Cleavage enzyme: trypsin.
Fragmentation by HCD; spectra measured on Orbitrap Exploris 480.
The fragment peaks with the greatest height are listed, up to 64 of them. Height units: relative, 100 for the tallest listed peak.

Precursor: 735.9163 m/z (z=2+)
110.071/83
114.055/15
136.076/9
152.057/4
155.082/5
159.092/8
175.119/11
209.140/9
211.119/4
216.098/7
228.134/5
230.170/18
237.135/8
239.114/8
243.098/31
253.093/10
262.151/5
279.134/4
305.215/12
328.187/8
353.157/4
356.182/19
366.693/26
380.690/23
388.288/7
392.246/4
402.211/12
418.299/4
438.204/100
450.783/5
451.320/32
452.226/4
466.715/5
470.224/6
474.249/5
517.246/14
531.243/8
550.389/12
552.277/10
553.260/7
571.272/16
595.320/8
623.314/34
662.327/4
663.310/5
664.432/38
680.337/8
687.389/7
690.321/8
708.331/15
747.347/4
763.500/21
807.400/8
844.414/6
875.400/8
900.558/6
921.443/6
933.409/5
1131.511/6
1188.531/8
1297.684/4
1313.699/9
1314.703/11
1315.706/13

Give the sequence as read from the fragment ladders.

For the precursor at m/z 735.9163 in charge state 2+, the neutral mass is 1469.818 Da.

y series from the C-terminal end, starting value H2O + H+ (19.018):
y1 451.320: +432.302 = K(+304.21)
y2 550.389: +99.069 = V
y3 664.432: +114.043 = N
y4 763.500: +99.068 = V
y5 900.558: +137.058 = H
The gap from the last y ion to the whole peptide (MH+) is 570.27, which corresponds to an unread stretch

Reading from the N-terminal end, the b series starts at a proton (1.007):
b1 114.055: +113.048 = A with the terminal +42.01
b2 243.098: +129.043 = E
b3 356.182: +113.084 = L/I
b4 470.224: +114.042 = N
b5 571.272: +101.048 = T
b6 708.331: +137.059 = H
b7 807.400: +99.069 = V
b8 921.443: +114.043 = N
From the last b ion to the whole peptide (MH+, less water): 531.37 = a gap that fits K(+304.21) + V (order open)

The matched peptide is [Acetyl]-AELNTHVNVK[TMTpro], calculated mass 1469.816 Da. The masses do not tell L from I, so that choice is not read from the ladders.

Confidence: almost certain, 99%
Explained peaks: 110.07 -> imm(H); 114.06 -> b1; 209.14 -> internal HV-28; 211.12 -> internal TH-28; 216.10 -> internal NT; 228.13 -> internal LN; 237.14 -> internal HV; 239.11 -> internal TH; 243.10 -> b2; 305.22 -> intact tag; 328.19 -> a3; 353.16 -> internal NTH; 356.18 -> b3; 450.78 -> y5(2+); 451.32 -> y1; 452.23 -> internal NTHV; 470.22 -> b4; 550.39 -> y2; 553.26 -> b5-18; 571.27 -> b5; 664.43 -> y3; 680.34 -> a6; 690.32 -> b6-18; 708.33 -> b6; 763.50 -> y4; 807.40 -> b7; 900.56 -> y5; 921.44 -> b8